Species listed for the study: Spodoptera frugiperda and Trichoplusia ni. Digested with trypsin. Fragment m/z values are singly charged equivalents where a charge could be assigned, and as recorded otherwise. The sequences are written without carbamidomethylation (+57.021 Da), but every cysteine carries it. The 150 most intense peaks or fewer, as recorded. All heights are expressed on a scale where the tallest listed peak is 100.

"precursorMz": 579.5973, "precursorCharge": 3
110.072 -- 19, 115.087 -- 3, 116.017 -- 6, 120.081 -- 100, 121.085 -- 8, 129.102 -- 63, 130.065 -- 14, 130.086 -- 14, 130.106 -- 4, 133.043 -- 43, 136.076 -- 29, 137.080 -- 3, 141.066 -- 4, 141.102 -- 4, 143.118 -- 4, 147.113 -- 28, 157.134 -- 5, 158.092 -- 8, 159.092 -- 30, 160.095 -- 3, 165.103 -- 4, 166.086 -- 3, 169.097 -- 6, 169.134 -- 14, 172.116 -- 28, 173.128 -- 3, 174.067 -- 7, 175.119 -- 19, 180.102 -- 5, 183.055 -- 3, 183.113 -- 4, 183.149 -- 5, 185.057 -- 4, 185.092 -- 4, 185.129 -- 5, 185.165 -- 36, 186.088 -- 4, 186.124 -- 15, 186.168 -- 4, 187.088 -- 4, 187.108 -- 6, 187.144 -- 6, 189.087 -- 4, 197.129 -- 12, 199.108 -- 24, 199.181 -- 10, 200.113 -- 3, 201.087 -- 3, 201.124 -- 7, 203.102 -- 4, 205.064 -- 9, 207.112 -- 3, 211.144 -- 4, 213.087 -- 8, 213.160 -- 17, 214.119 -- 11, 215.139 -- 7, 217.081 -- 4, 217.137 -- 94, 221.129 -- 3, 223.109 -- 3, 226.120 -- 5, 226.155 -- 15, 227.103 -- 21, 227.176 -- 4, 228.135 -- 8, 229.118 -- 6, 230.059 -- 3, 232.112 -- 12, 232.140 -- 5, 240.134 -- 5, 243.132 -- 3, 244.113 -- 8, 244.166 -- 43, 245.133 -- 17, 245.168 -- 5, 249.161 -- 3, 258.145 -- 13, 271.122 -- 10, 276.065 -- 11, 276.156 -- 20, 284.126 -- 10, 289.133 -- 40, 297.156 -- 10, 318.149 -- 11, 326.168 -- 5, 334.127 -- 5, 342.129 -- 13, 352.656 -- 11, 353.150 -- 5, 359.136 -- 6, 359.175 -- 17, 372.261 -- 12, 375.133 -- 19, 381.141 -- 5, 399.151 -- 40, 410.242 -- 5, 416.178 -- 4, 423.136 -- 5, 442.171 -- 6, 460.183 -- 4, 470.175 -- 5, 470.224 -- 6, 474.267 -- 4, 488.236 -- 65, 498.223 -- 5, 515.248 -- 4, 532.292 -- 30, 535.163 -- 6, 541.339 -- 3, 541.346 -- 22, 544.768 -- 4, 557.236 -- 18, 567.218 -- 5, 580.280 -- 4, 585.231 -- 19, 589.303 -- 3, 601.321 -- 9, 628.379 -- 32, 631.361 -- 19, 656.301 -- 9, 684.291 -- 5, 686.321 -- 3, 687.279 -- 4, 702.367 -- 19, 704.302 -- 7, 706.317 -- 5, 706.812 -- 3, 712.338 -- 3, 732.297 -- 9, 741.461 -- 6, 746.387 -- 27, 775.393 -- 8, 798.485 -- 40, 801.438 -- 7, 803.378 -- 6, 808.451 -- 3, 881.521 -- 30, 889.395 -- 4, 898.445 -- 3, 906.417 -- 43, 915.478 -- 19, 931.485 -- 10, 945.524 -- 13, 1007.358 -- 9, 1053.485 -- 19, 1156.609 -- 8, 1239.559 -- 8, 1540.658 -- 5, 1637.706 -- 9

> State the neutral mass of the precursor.
(m/z − 1.00728) × 3 = 1735.770 Da.

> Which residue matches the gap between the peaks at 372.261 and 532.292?
Subtraction gives 160.031, which matches the residue mass of cysteine (C) with carbamidomethylation (160.031).

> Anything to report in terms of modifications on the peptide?
Nope.

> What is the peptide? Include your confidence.
VPEGDWFCDVCKPK
Confidence: 0.99

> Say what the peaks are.
120.081 = Imm-F; 121.085 = Imm-F iso1; 129.102 = y1-H2O; 130.086 = y1-NH3; 130.106 = y1-H2O iso1; 133.043 = Imm-C(cam); 147.113 = y1; 159.092 = Imm-W; 160.095 = Imm-W iso1; 169.134 = a2; 197.129 = b2; 226.155 = y2-H2O; 244.166 = y2; 245.168 = y2 iso1; 284.126 = int PEG; 326.168 = b3; 359.136 = int GDW; 372.261 = y3; 375.133 = int CDV; 399.151 = int PEGD; 423.136 = int FCD; 470.224 = a5; 498.223 = b5; 532.292 = y4; 535.163 = int CDVC; 585.231 = int PEGDW; 631.361 = y5; 706.317 = y11(2+); 706.812 = y11(2+) iso1; 732.297 = int PEGDWF; 746.387 = y6; 889.395 = y7-NH3; 906.417 = y7; 1053.485 = y8; 1239.559 = y9; 1540.658 = y12; 1637.706 = y13

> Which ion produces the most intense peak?
m/z 120.081: Imm-F, the immonium ion of phenylalanine.

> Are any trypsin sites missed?
None present.